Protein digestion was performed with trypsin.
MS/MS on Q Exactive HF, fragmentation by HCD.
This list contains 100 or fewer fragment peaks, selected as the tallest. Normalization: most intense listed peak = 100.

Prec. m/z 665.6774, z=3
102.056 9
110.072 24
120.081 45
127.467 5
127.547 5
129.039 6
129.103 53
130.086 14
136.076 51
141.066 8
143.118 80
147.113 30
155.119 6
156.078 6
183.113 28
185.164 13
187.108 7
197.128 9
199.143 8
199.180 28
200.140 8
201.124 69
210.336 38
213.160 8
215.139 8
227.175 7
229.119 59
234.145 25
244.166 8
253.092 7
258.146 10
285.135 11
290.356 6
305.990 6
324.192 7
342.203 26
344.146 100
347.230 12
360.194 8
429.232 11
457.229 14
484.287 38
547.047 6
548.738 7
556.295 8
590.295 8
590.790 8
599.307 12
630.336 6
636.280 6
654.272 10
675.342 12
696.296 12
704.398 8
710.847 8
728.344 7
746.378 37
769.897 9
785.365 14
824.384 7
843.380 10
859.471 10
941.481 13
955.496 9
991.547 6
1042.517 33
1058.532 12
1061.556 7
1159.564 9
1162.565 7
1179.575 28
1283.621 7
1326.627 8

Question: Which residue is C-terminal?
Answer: K = lysine.

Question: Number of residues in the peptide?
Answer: Number of residues: 17.

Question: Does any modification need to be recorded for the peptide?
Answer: Yes, namely deamidation on N13.

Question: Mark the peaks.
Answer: 147.113 y1 +K; 234.145 y2 +S; 347.230 y3 +I; 484.287 y4 +H; 599.307 y5 +N[Deamidated]; 955.496 y8 +LNE; 1042.517 y9 +S; 1179.575 y10 +H; 590.295 y10++; 1326.627 y11 +F; 769.897 y13++ +IV; 941.481 y16++ +DDI; 229.119 b2 +ID; 344.146 b3 +D; 457.229 b4 +I; 129.103 y1-H2O; 130.086 y1-NH3; 824.384 y7-H2O; 1162.565 y10-NH3; 201.124 a2; 429.232 a4; 185.164 IV-CO internal; 199.180 II-CO internal; 213.160 IV internal; 227.175 II internal; 253.092 N[Deamidated]H internal; 285.135 FH internal; 342.203 DII internal; 102.056 E immonium; 110.072 H immonium; 120.081 F immonium

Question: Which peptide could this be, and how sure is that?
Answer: IDDIIVFHSLNEN[Deamidated]HISK (90%) or IDDIIVFHSLN[Deamidated]ENHISK (5%)

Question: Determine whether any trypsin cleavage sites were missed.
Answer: None present.

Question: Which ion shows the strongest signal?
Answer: The peak at m/z 344.146 is b3: the first 3 residues (IDD), charge 1+.

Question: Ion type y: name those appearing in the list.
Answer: y1, y2, y3, y4, y5, y8, y9, y10, y11, y13 and y16.